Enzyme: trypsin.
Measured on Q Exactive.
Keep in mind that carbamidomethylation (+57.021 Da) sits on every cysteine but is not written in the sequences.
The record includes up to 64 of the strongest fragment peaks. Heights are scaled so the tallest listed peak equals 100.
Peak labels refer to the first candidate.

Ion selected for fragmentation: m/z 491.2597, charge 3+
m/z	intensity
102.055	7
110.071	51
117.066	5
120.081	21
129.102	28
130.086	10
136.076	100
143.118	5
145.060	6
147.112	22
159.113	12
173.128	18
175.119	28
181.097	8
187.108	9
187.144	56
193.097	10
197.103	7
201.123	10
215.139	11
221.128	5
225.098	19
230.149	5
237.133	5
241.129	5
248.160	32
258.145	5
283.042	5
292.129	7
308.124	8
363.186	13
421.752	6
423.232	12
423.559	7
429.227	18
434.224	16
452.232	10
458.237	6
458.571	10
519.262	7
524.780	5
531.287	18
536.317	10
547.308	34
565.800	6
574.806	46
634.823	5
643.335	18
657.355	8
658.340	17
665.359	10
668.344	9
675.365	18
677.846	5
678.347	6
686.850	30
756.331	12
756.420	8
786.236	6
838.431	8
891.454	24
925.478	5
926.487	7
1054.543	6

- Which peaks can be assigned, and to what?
  110.071 immonium H; 574.806 y9^2; 686.850 y11^2; 175.119 y1; 891.454 y7; 120.081 immonium F; 643.335 y10^2; 429.227 y10^3; 159.113 a2; 423.232 y3; 536.317 y4; 458.571 y11^3 13C; 665.359 y5; 187.108 b2; 102.055 immonium E; 678.347 y11-H2O^2 13C; 458.237 y11^3; 565.800 y9-H2O^2; 634.823 y10-NH3^2; 677.846 y11-H2O^2

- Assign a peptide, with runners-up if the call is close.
  VSHTRPEEITFR
Match confidence: 0.99
Lower-ranked matches: none
Probably co-isolated: SGYQLADTK/2 at m/z 491.75, with 145.060 b2; 147.112 y1; 248.160 y2; 308.124 b3; 363.186 y3; 434.224 y4; 547.308 y5; 675.365 y6; 838.431 y7